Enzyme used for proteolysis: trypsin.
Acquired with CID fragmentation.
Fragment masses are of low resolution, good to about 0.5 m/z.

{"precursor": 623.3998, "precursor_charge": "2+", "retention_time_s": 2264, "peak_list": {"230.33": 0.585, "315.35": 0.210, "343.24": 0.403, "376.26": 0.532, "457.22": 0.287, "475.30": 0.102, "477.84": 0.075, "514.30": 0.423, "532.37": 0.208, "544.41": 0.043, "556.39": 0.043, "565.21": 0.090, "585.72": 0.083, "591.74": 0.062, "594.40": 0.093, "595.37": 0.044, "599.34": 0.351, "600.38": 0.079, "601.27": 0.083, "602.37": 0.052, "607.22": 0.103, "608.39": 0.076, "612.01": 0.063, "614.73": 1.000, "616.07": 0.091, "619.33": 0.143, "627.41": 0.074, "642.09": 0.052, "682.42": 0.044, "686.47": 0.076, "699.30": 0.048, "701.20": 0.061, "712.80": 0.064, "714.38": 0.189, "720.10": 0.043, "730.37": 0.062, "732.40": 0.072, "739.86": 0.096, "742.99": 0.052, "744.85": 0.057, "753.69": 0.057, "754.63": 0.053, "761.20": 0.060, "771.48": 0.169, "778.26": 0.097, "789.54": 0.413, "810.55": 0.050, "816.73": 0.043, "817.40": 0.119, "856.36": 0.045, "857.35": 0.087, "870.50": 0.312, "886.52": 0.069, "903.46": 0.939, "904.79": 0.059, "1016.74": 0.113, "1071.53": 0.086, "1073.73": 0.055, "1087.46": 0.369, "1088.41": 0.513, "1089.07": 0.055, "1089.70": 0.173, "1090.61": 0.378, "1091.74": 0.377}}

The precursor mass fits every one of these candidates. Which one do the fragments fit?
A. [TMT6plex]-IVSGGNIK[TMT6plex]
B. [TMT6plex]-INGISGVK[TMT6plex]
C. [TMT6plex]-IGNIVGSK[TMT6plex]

The peptide is [TMT6plex]-INGISGVK[TMT6plex] (B). How many b and y ions match? 4 for A, 14 for B and 8 for C.

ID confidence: almost certain
Peaks accounted for: 315.35 a1+; 343.24 b1+; 376.26 y1+; 457.22 b2+; 475.30 y2+; 514.30 b3+; 532.37 y3+; 601.27 y4-H2O+; 614.73 precursor-H2O++; 619.33 y4+; 627.41 b4+; 686.47 a5+; 714.38 b5+; 732.40 y5+; 771.48 b6+; 789.54 y6+; 870.50 b7+; 886.52 y7-NH3+; 903.46 y7+